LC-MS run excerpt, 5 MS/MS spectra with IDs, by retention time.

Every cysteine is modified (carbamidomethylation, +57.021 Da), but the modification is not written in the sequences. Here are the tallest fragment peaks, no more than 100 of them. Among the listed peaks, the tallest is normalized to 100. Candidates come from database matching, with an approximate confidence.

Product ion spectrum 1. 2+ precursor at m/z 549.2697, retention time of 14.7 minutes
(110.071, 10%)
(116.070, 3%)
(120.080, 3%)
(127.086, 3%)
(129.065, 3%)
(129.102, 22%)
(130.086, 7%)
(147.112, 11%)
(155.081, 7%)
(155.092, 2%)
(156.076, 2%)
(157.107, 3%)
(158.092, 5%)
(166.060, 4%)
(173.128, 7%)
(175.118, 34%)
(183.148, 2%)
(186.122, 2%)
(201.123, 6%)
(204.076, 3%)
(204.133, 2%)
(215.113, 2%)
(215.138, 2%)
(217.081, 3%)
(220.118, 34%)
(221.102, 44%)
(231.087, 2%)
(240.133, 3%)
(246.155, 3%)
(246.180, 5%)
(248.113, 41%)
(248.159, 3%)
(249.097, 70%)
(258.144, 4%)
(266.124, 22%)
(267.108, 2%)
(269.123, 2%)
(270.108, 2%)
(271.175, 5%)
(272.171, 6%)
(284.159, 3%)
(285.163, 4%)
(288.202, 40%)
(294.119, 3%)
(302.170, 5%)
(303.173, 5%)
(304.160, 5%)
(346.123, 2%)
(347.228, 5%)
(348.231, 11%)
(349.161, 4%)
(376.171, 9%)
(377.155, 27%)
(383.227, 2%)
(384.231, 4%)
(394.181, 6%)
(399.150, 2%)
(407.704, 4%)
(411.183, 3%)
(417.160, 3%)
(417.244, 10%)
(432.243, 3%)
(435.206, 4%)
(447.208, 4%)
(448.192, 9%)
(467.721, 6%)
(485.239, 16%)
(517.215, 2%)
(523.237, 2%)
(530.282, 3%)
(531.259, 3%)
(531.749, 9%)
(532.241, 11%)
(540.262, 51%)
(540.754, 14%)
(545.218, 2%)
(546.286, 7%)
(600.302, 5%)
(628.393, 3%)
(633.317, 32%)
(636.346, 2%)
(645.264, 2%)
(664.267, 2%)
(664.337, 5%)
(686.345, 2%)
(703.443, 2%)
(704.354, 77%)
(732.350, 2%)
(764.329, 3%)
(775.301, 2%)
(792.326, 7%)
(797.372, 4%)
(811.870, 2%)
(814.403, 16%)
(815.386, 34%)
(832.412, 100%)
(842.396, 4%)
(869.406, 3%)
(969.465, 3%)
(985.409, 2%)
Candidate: QHQASEEIR
Certainty: 99%
Other contenders: none
PTMs: none | Observed mass: 1096.525 Da | Order taken from the database: none
Peak labels: 110.071 = H immonium, 157.107 = y1-H2O, 158.092 = y1-NH3, 175.118 = y1, 217.081 = SE internal, 248.113 = b2-H2O, 249.097 = b2-NH3, 266.124 = b2, 271.175 = y2-NH3, 288.202 = y2, 346.123 = SEE internal, 376.171 = b3-H2O, 377.155 = b3-NH3, 394.181 = b3, 407.704 = y7-H2O++, 417.160 = ASEE internal, 417.244 = y3, 447.208 = b4-H2O, 448.192 = b4-NH3, 485.239 = y8++, 540.262 = precursor-H2O++, 540.754 = precursor-NH3++, 546.286 = y4, 633.317 = y5, 664.267 = b6-NH3, 686.345 = y6-H2O, 704.354 = y6, 792.326 = b7-H2O, 814.403 = y7-H2O, 815.386 = y7-NH3, 832.412 = y7, 969.465 = y8

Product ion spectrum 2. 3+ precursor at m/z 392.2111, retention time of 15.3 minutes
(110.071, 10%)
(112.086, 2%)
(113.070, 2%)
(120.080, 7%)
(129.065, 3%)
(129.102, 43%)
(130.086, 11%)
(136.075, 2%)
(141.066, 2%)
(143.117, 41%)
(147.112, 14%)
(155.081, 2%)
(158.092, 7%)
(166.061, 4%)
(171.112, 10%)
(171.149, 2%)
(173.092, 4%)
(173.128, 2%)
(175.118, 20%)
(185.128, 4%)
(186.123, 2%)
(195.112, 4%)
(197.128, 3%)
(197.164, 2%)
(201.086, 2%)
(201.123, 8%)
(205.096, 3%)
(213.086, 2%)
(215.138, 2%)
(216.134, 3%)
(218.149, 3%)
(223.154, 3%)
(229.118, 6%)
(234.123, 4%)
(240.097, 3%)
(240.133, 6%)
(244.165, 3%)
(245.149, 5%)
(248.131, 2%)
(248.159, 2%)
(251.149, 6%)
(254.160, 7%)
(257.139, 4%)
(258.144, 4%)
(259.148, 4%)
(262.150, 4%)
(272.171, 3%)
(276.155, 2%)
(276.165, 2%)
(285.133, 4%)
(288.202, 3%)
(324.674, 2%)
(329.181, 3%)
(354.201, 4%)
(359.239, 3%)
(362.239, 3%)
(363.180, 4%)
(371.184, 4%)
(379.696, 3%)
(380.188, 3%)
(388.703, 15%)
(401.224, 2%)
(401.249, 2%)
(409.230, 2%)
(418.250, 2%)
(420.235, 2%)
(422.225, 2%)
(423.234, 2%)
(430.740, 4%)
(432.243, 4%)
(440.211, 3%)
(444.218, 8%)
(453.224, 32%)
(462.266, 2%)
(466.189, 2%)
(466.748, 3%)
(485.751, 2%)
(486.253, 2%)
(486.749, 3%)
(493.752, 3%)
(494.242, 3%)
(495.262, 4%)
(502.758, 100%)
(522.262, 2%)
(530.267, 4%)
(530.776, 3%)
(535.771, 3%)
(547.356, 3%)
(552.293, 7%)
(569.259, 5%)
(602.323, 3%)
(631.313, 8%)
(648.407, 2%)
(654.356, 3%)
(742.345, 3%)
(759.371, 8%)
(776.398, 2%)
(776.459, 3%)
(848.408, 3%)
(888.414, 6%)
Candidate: AVVEQTERSR
Certainty: 99%
Other contenders: none
PTMs: none | Observed mass: 1173.611 Da | Order taken from the database: T6-E7
Peak labels: 112.086 = R-NH3 immonium, 143.117 = a2, 158.092 = y1-NH3, 171.112 = b2, 175.118 = y1, 201.123 = VE-CO internal, 229.118 = VE internal, 262.150 = y2, 324.674 = y5++, 379.696 = y6-H2O++, 380.188 = y6-NH3++, 388.703 = y6++, 401.224 = y3-NH3, 418.250 = y3, 444.218 = y7-H2O++, 453.224 = y7++, 493.752 = y8-H2O++, 494.242 = y8-NH3++, 502.758 = y8++, 530.267 = y4-NH3, 552.293 = y9++, 631.313 = y5-NH3, 759.371 = y6-NH3, 776.398 = y6, 888.414 = y7-NH3

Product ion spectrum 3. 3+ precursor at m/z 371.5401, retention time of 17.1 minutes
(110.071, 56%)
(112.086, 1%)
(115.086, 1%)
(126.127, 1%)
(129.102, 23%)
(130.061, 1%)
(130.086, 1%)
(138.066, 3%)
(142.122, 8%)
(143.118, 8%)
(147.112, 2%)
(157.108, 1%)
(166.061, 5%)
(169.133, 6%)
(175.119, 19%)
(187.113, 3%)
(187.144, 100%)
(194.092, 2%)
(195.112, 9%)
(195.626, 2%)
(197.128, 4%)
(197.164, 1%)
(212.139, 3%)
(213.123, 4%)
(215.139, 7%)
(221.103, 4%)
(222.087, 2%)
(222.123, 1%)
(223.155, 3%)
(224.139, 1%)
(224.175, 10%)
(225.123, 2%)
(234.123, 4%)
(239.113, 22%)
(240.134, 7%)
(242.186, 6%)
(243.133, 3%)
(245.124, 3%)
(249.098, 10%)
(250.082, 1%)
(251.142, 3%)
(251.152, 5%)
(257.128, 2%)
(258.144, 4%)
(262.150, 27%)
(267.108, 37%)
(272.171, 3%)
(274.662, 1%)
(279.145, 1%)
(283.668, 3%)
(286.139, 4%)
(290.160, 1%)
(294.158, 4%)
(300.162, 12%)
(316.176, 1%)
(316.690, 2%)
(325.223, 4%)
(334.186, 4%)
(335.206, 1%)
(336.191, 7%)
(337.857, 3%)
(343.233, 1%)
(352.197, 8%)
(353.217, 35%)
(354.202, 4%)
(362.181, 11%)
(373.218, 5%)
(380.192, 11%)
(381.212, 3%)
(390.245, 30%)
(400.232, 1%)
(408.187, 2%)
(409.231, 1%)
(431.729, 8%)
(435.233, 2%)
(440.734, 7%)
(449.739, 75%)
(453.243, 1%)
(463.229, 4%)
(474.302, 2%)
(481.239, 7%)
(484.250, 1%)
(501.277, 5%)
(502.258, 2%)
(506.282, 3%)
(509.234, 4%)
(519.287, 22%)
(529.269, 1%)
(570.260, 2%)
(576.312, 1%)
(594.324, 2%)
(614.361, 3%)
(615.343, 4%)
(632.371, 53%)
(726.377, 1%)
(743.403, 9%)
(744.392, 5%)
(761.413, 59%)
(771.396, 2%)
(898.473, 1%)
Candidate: TIHELEKSR
Certainty: 99%
Other contenders: none
PTMs: none | Observed mass: 1111.598 Da | Order taken from the database: none
Peak labels: 110.071 = H immonium, 112.086 = R-NH3 immonium, 157.108 = y1-H2O, 175.119 = y1, 187.113 = y3-NH3++, 187.144 = a2, 195.626 = y3++, 197.128 = b2-H2O, 215.139 = b2, 223.155 = IH-CO internal, 225.123 = EL-H2O internal, 239.113 = HE-CO internal, 240.134 = EK-H2O internal, 243.133 = EL internal, 245.124 = y2-NH3, 249.098 = HE-H2O internal, 251.142 = y4-H2O++, 251.152 = IH internal, 258.144 = EK internal, 262.150 = y2, 267.108 = HE internal, 300.162 = y7+++, 316.690 = y5++, 334.186 = b3-H2O, 337.857 = y8+++, 352.197 = b3, 362.181 = IHE-H2O internal, 373.218 = y3-NH3, 380.192 = IHE internal, 381.212 = y6++, 390.245 = y3, 440.734 = y7-H2O++, 449.739 = y7++, 453.243 = a4, 463.229 = b4-H2O, 481.239 = b4, 501.277 = y4-H2O, 502.258 = y4-NH3, 506.282 = y8++, 509.234 = HELE internal, 519.287 = y4, 576.312 = b5-H2O, 594.324 = b5, 614.361 = y5-H2O, 615.343 = y5-NH3, 632.371 = y5, 743.403 = y6-H2O, 744.392 = y6-NH3, 761.413 = y6, 898.473 = y7

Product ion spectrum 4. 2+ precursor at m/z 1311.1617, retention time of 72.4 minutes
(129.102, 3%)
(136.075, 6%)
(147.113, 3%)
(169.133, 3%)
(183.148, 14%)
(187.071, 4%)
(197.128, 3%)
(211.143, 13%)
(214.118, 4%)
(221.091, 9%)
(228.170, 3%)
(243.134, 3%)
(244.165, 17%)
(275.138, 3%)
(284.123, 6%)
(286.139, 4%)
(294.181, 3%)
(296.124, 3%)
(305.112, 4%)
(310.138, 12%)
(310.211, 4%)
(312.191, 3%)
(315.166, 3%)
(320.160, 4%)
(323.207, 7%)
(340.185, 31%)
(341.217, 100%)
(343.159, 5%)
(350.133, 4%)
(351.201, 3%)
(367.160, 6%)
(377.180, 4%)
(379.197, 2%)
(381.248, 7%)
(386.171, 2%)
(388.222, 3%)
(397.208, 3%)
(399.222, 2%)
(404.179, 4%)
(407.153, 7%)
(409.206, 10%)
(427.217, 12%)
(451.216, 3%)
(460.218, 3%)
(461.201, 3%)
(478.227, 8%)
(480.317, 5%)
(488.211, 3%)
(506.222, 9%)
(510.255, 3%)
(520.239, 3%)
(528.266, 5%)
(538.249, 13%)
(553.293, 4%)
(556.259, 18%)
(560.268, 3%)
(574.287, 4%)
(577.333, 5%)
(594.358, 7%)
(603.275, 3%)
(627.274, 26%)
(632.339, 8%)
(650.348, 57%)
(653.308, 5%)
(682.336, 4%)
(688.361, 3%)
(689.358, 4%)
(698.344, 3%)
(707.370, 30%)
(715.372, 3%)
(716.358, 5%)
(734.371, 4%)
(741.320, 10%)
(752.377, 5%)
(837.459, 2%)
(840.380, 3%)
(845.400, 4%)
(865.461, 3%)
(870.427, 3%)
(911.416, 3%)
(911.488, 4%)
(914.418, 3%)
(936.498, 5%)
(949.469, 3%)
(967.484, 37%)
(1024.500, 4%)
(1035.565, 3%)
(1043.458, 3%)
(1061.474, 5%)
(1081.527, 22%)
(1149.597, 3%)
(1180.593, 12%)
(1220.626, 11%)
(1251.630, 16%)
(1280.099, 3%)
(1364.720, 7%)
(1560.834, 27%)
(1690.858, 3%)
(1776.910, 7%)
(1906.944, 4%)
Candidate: YGVGEPLESEPVLAVNPYGPPDPPK
Certainty: 99%
Other contenders: none
PTMs: none | Observed mass: 2620.309 Da | Order taken from the database: Y1-G2, S9-E10, P11-V12, P21-D22
Peak labels: 129.102 = y1-H2O, 136.075 = Y immonium, 147.113 = y1, 169.133 = PV-CO internal, 183.148 = PL-CO internal, 187.071 = GE internal, 197.128 = PV internal, 211.143 = PL internal, 214.118 = VN internal, 221.091 = b2, 243.134 = LE internal, 244.165 = y2, 284.123 = GEP internal, 286.139 = VGE internal, 310.138 = PPD internal, 310.211 = PVL internal, 320.160 = b3, 323.207 = y3-H2O, 340.185 = EPL internal, 341.217 = y3, 343.159 = GVGE internal, 367.160 = GPPD internal, 377.180 = b4, 381.248 = PVLA internal, 397.208 = GEPL internal, 427.217 = PLES internal, 478.227 = a5, 480.317 = PVLAV internal, 488.211 = b5-H2O, 506.222 = b5, 553.293 = y5, 556.259 = PLESE internal, 594.358 = PVLAVN internal, 603.275 = b6, 627.274 = PYGPPD internal, 632.339 = y6-H2O, 650.348 = y6, 653.308 = PLESEP internal, 688.361 = a7, 689.358 = y7-H2O, 698.344 = b7-H2O, 707.370 = y7, 716.358 = b7, 845.400 = b8, 870.427 = y8, 914.418 = b9-H2O, 949.469 = y9-H2O, 967.484 = y9, 1043.458 = b10-H2O, 1061.474 = b10, 1081.527 = y10, 1180.593 = y11, 1220.626 = y24-H2O++, 1251.630 = y12, 1364.720 = y13, 1560.834 = y15, 1776.910 = y17

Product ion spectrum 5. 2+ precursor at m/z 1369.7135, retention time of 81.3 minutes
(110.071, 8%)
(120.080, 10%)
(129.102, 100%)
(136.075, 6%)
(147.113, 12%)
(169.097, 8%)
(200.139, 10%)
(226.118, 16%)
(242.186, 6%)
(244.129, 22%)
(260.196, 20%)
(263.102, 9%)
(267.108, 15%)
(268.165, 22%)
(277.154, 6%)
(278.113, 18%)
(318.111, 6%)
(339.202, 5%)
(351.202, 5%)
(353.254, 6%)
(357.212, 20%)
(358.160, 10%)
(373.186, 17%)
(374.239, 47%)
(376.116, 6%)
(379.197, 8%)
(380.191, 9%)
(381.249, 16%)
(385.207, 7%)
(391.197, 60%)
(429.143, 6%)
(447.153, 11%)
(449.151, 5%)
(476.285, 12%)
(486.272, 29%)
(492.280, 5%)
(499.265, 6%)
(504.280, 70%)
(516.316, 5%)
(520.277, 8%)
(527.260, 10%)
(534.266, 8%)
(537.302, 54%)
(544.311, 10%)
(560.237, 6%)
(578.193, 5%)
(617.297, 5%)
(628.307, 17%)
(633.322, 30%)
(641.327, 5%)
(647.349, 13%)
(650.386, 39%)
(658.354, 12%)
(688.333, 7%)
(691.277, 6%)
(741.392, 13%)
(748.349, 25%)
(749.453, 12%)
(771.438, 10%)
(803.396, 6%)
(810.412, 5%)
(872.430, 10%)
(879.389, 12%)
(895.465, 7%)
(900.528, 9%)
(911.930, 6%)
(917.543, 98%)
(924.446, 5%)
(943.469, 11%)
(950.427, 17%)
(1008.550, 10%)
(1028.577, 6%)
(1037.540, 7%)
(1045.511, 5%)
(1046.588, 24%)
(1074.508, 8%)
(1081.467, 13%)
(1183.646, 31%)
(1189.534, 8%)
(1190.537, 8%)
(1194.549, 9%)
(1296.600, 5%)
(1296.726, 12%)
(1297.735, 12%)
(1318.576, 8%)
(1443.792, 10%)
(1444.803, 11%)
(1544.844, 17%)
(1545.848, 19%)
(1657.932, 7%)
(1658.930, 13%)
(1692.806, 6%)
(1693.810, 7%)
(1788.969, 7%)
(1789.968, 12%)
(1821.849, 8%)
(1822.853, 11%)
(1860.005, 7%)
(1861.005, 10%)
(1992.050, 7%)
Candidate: FDKIEDMAMLTFLHEPAVLYNLK
Certainty: 90%
Other contenders: none
PTMs: none | Observed mass: 2737.412 Da | Order taken from the database: F1-D2, P16-A17
Peak labels: 110.071 = H immonium, 120.080 = F immonium, 129.102 = y1-H2O, 136.075 = Y immonium, 147.113 = y1, 169.097 = PA internal, 242.186 = y2-H2O, 244.129 = DK internal, 260.196 = y2, 263.102 = b2, 267.108 = HE internal, 268.165 = PAV internal, 277.154 = LY internal, 278.113 = YN internal, 318.111 = DMA internal, 357.212 = y3-NH3, 358.160 = IED internal, 373.186 = b3-H2O, 374.239 = y3, 376.116 = EDM internal, 380.191 = LHE internal, 381.249 = PAVL internal, 391.197 = b3, 447.153 = EDMA internal, 449.151 = DMAM internal, 476.285 = a4, 486.272 = b4-H2O, 499.265 = TFLH internal, 504.280 = b4, 520.277 = y4-NH3, 527.260 = FLHE internal, 537.302 = y4, 544.311 = PAVLY internal, 633.322 = b5, 650.386 = y5, 658.354 = PAVLYN internal, 748.349 = b6, 749.453 = y6, 879.389 = b7, 917.543 = y8, 950.427 = b8, 1028.577 = y9-H2O, 1046.588 = y9, 1081.467 = b9, 1183.646 = y10, 1194.549 = b10, 1296.726 = y11, 1297.735 = y11 isotope, 1443.792 = y12, 1444.803 = y12 isotope, 1544.844 = y13, 1545.848 = y13 isotope, 1657.932 = y14, 1658.930 = y14 isotope, 1692.806 = b14, 1693.810 = b14 isotope, 1788.969 = y15, 1789.968 = y15 isotope, 1821.849 = b15, 1822.853 = b15 isotope, 1860.005 = y16, 1861.005 = y16 isotope

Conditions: Sample from Homo sapiens. Recorded for this sample: clinical group: histologically normal; time: adult; material: heart; extract: SDS-PAGE gel protein fractionation; method: gel fractionation, LTQ Orbitrap Elite; fraction: 05. Protease used: trypsin. How were the ions fragmented? By HCD.